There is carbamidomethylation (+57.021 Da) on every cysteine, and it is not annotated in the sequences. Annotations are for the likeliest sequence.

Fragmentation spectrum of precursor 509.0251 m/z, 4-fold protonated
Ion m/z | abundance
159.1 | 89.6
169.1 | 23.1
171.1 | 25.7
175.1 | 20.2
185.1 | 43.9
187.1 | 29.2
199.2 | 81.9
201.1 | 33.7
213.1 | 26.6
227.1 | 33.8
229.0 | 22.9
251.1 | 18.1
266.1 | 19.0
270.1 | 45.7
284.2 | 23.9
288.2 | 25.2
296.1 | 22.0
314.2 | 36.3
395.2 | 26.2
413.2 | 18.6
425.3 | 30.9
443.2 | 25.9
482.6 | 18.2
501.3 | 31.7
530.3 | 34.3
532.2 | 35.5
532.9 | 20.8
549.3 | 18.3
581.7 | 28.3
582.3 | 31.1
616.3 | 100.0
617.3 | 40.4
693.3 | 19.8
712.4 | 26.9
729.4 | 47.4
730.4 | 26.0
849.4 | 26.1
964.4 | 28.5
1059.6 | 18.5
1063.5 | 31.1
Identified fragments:
- y2, 284.2
- y4, 549.3
- y5, 712.4
- y6, 849.4
- y6(2+), 425.3
- y7, 964.4
- y8, 1063.5
- y8(2+), 532.2
- y9(2+), 581.7
- b2, 227.1
- b3, 314.2
- y2-H2O, 266.1
- b3-H2O, 296.1
- a2, 199.2
- b4-H2O or y3-H2O, 395.2
- y3 or b4, 413.2
Best match: LISVETDIVVDHYK[Label:13C(6)15N(2)]EEK[Label:13C(6)15N(2)] (very strong)
Modified residues: a heavy SILAC label on K14 and a heavy SILAC label on K17
Calculated monoisotopic mass: 2032.0699 Da
Observed mass: 2032.071 Da

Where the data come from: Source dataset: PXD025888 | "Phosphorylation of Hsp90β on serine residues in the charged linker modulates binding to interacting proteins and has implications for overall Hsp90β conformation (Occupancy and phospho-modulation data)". In terms of species, the sample is from Homo sapiens. Analysis was carried out on Orbitrap Fusion. Fragment m/z values are accurate only to about 0.5.